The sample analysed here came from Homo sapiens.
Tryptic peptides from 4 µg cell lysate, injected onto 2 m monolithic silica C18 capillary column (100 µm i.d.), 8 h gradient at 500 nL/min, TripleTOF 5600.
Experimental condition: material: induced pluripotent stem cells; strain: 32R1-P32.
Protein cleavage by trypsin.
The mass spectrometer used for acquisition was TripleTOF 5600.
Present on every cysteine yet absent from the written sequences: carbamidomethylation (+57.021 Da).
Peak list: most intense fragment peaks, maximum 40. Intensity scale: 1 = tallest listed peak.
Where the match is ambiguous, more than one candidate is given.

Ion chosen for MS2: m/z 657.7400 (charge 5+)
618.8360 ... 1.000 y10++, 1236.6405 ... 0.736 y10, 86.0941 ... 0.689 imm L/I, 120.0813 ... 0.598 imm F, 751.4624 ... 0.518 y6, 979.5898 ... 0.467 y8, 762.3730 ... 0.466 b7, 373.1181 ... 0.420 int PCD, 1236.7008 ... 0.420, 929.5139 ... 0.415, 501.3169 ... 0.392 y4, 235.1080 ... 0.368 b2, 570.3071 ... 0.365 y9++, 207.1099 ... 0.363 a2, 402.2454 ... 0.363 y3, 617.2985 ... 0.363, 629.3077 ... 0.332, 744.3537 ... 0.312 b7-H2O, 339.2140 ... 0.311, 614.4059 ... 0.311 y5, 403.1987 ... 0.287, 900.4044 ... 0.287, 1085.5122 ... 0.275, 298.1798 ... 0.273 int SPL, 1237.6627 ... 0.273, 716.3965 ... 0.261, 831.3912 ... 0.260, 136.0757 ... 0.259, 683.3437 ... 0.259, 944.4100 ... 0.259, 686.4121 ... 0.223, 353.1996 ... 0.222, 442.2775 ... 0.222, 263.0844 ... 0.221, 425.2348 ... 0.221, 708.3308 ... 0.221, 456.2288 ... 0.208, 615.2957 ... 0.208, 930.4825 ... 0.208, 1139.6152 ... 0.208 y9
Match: FSSPTLELQGEFSPLQSSLPCDIHLVNLR
Match confidence: 90%
Elemental formula: C146H230N38O46S; Calculated monoisotopic mass: 3283.6547 Da; From protein: Alpha-mannosidase 2 (MAN2A1, Q16706); Position in protein: 1024-1052; Species: Homo sapiens; Stretches of unproven order: F1-S2, S3-E7, L8-L19, D22-I23, N27-R29